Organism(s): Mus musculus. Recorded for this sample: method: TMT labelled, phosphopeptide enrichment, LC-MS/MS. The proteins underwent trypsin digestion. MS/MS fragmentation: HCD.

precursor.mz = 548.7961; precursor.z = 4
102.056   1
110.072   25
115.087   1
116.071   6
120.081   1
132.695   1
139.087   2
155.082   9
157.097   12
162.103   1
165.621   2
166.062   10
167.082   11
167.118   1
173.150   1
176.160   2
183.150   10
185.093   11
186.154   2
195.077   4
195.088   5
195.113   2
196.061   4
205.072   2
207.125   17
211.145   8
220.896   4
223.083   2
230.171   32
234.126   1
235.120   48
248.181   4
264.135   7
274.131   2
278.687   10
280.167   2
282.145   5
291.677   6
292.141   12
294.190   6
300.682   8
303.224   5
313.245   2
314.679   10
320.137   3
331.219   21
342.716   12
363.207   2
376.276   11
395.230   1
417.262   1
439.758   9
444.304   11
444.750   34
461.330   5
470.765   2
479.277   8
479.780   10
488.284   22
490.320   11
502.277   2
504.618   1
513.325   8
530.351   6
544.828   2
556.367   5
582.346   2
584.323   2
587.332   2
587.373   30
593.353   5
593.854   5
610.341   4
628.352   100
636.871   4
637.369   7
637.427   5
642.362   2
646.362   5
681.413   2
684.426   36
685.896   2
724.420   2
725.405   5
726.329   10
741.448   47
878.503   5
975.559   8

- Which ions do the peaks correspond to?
  110.072 (immonium H), 155.082 (int. GP), 157.097 (int. PS-28), 167.082 (int. PS-18), 167.118 (int. PP-28), 183.150 (int. PL-28), 185.093 (int. PS), 195.088 (int. HG), 195.113 (int. PP), 207.125 (int. PH-28), 211.145 (int. PL), 230.171 (tag ion), 235.120 (int. PH), 264.135 (int. PPS-18), 282.145 (int. PPS), 292.141 (int. PHG), 294.190 (y3^2+), 303.224 (a1), 331.219 (b1), 342.716 (y4^2+), 376.276 (y1), 395.230 (int. PSPL), 439.758 (y6^2+), 444.304 (b2), 488.284 (y7^2+), 490.320 (y2), 502.277 (int. PLPHG), 513.325 (b3-98), 544.828 (y8^2+), 587.373 (y3), 593.353 (y9^2+), 593.854 (y9^2+ iso1), 628.352 (b4-98), 636.871 (y10^2+), 684.426 (y4), 724.420 (y5-17), 725.405 (b5-98), 726.329 (b4), 741.448 (y5), 878.503 (y6), 975.559 (y7)

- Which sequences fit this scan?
  [+229.1629]-TLS[+79.9663]DPPSPLPHGPPNK[+229.1629]
Match confidence: firm